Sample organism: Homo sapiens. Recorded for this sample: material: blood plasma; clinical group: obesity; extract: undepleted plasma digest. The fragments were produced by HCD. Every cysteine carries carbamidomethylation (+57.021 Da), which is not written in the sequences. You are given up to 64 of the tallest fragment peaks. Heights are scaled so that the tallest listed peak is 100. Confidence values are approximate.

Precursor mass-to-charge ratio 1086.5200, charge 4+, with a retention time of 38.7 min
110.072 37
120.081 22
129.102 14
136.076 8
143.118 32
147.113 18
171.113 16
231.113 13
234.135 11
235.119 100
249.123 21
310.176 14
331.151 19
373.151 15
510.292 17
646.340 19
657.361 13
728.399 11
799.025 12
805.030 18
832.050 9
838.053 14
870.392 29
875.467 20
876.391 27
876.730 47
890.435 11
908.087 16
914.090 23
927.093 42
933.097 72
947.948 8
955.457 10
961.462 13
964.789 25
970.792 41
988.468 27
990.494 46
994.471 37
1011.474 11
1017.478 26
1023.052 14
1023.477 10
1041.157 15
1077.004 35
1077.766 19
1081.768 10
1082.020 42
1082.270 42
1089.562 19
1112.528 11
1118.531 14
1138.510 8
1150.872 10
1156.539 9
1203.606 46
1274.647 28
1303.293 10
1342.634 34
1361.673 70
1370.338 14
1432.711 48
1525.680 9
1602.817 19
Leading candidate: HPNSPLDEENLTQENQDRGTHVDLGLASANVDFAFSLYK with an M+1 precursor (65%) or HPNSPLDEEN[Deamidated]LTQENQDRGTHVDLGLASANVDFAFSLYK (10%) or HPNSPLDEENLTQEN[Deamidated]QDRGTHVDLGLASANVDFAFSLYK (5%) or something else (20%)
Matched peaks under the best match:
110.072 37 imm. H
120.081 22 imm. F
129.102 14 y1-H2O
136.076 8 imm. Y
143.118 32 int LG-CO
147.113 18 y1
171.113 16 int LG
231.113 13 none
234.135 11 none
235.119 100 b2
249.123 21 none
310.176 14 y2
331.151 19 b3-H2O
373.151 15 none
510.292 17 y4
646.340 19 none
657.361 13 y5
728.399 11 y6
799.025 12 none
805.030 18 b21^3
832.050 9 none
838.053 14 b22^3
870.392 29 none
875.467 20 y7
876.391 27 b23^3
876.730 47 b23^3 isotope
890.435 11 none
908.087 16 none
914.090 23 b24^3
927.093 42 none
933.097 72 b25^3
947.948 8 none
955.457 10 none
961.462 13 none
964.789 25 none
970.792 41 b26^3
988.468 27 none
990.494 46 y8
994.471 37 b27^3
1011.474 11 none
1017.478 26 none
1023.052 14 none
1023.477 10 b28^3
1041.157 15 none
1077.004 35 none
1077.766 19 none
1081.768 10 precursor-H2O^4
1082.020 42 precursor-NH3^4
1082.270 42 precursor-NH3^4 isotope
1089.562 19 y9
1112.528 11 none
1118.531 14 none
1138.510 8 b20^2
1150.872 10 none
1156.539 9 b32^3
1203.606 46 y10
1274.647 28 y11
1303.293 10 none
1342.634 34 none
1361.673 70 y12
1370.338 14 none
1432.711 48 y13
1525.680 9 none
1602.817 19 y15